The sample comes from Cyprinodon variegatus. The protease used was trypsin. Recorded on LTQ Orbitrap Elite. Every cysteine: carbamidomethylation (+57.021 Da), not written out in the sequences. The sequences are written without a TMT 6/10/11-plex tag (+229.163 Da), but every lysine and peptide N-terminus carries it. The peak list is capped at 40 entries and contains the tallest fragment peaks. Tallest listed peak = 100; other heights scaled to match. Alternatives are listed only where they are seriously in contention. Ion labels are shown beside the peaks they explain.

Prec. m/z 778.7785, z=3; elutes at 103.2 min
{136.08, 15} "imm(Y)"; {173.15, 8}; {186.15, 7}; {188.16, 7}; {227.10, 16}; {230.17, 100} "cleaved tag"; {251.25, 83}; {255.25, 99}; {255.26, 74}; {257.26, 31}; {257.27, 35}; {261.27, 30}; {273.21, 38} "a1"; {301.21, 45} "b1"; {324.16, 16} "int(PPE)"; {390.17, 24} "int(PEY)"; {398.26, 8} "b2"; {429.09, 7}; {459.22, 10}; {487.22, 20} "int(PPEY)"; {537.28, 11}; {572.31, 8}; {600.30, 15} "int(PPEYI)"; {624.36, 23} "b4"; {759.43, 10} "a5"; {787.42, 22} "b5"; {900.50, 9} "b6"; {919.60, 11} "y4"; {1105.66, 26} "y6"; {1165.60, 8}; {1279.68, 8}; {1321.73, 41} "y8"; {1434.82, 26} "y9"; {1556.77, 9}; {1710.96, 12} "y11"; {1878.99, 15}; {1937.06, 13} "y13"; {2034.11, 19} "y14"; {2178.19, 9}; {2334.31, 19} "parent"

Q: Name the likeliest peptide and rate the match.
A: APPEYIISEGEGKKE, 99%